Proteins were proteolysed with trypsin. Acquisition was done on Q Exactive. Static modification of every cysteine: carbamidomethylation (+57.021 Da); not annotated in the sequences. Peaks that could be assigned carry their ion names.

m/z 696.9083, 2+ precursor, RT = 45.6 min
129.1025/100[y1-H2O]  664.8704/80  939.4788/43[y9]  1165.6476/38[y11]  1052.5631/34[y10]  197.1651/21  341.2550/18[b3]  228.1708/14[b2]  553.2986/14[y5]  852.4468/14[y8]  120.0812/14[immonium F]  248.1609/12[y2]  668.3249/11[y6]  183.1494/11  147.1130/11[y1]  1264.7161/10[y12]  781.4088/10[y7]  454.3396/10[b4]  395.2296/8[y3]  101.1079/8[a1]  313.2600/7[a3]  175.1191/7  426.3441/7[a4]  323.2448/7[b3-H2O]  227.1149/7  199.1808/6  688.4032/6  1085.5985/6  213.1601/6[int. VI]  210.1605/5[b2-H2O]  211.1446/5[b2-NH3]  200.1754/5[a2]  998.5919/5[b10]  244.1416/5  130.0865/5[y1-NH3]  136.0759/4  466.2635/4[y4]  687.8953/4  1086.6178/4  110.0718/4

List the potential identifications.
KVILSAIDSAFTK
Estimated confidence: 99%

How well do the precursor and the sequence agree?
The mass error is -0.3 ppm, as the calculated m/z is 696.9085.

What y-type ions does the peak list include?
y1, y2, y3, y4, y5, y6, y7, y8, y9, y10, y11 and y12.